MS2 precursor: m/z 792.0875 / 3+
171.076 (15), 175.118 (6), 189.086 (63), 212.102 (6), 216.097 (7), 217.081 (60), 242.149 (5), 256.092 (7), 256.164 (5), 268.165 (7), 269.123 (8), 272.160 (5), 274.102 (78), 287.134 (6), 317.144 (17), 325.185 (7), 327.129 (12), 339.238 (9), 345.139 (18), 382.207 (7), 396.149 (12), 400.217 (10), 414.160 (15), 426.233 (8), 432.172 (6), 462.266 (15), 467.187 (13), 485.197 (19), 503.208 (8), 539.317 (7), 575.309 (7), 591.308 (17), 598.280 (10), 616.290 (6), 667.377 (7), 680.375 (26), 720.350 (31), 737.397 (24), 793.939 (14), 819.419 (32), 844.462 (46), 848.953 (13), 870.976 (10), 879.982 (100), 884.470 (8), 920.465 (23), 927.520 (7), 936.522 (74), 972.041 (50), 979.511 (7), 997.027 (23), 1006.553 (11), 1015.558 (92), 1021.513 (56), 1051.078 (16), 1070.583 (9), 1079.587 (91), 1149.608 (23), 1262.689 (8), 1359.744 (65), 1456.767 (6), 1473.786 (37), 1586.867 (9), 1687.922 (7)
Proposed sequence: SEGASALATINPLKTTVEESLSR, probability 99%
Modifications: none
Calculated mass: 2373.2387 Da
Precursor error: +0.8 ppm
Bond coverage: 19 of 22
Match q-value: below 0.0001
Source protein: Type IV major pilin protein PilA (pilA, P04739)
Observed mass: 2373.241 Da
Ion assignments:
175.118: y1
189.086: a2
212.102: NP internal
216.097: GAS internal
217.081: b2
256.092: b3-H2O
256.164: ALA internal
272.160: SAL internal
274.102: b3
287.134: GASA internal
317.144: a4
325.185: INP internal
327.129: b4-H2O
339.238: PLK internal
345.139: b4
400.217: ATIN internal
414.160: b5-H2O
426.233: TINP internal
432.172: b5
462.266: y4
485.197: b6-H2O
503.208: b6
575.309: y10^2+
591.308: y5
598.280: b7-H2O
616.290: b7
680.375: y12^2+
720.350: y6
737.397: y13^2+
793.939: y14^2+
819.419: y7
844.462: y15^2+
870.976: y16-H2O^2+
879.982: y16^2+
920.465: y8
927.520: y17-H2O^2+
936.522: y17^2+
972.041: y18^2+
1006.553: y19-H2O^2+
1015.558: y19^2+
1021.513: y9
1051.078: y20^2+
1070.583: y21-H2O^2+
1079.587: y21^2+
1149.608: y10
1262.689: y11
1359.744: y12
1456.767: y13-NH3
1473.786: y13
1586.867: y14
1687.922: y15

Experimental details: This sample is of Pseudomonas aeruginosa PAO1 origin. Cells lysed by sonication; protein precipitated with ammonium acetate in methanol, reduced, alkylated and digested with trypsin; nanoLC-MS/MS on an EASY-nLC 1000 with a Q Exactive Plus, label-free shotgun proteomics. Experimental condition: strain: PAO1; material: cell lysate; medium: iron-starvation medium. The proteins had been digested by trypsin.